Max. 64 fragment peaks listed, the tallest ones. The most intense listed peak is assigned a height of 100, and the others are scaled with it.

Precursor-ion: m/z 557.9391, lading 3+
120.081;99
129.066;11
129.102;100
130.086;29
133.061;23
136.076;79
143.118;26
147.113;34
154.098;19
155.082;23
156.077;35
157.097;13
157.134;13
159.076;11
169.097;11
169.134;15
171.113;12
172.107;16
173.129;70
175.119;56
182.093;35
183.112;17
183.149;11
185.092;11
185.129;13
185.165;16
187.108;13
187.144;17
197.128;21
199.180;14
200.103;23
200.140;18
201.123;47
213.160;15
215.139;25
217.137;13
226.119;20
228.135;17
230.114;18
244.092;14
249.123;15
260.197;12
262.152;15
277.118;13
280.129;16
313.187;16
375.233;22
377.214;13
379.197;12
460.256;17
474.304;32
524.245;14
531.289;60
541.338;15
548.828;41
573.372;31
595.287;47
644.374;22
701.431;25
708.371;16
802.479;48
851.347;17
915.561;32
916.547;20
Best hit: ANKYDGSDLIAM(ox)TTR (prob. 0.90)
Molecular formula: C69H114N20O26S; Calculated monoisotopic mass: 1670.7934 Da; Explained intensity: 20%; Cleavages seen: 6 of 14; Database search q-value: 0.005; From protein: Low-density lipoprotein receptor-related protein 2 (Lrp2, A2ARV4); Position in protein: 2619-2633; Organism: Mus musculus; Precursor neutral mass: 1670.795 Da; Order not shown by the fragments: A1-D8
Fragment matches:
175.119 y(1)
377.214 y(3)
524.245 y(4)
595.287 y(5)
708.371 y(6)
851.347 b(8)
531.289 y(5)-CH4SO
644.374 y(6)-CH4SO
136.076 Y immonium
Further peaks fit a co-eluting peptide: QAITQVVISR, 2+, precursor 557.83. Ions: b(2) 200.103, y(2) 262.152, b(3) 313.187, y(3) 375.233, y(4) 474.304, y(5) 573.372, y(6) 701.431, y(7) 802.479, y(8) 915.561

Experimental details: Origin (species): Mus musculus. Experimental condition: material: kidney mitochondrial membranes; genotype: wild type; health: healthy; time: age 4-5 weeks. Protein cleavage by trypsin. Spectra were acquired by HCD fragmentation; the instrument was Q Exactive HF.